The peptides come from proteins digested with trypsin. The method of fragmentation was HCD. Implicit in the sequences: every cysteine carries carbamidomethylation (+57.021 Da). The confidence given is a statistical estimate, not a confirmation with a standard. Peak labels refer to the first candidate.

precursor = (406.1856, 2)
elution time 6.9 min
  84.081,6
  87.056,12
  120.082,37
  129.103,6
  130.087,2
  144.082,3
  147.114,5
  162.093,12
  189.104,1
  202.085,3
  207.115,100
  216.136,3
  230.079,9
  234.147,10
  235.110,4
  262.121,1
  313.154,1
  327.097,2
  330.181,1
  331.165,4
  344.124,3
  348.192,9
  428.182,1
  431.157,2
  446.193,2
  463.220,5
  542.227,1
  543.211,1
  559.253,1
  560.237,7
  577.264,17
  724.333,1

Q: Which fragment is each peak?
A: 147.114 y1 +K, 234.147 y2 +S, 348.192 y3 +N, 463.220 y4 +D, 577.264 y5 +N, 724.333 y6 +F, 235.110 b2 +SF, 129.103 y1-H2O, 130.087 y1-NH3, 216.136 y2-H2O, 330.181 y3-H2O, 331.165 y3-NH3, 446.193 y4-NH3, 559.253 y5-H2O, 560.237 y5-NH3, 207.115 a2, 202.085 int. NS, 230.079 int. ND, 262.121 int. FN, 344.124 int. NDN, 431.157 int. NDNS, 84.081 imm. K-NH3, 87.056 imm. N, 120.082 imm. F

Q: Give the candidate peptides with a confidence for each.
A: SFNDNSK [confident, 99%]

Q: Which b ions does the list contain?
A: b2.

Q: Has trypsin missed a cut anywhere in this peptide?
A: Count: 0.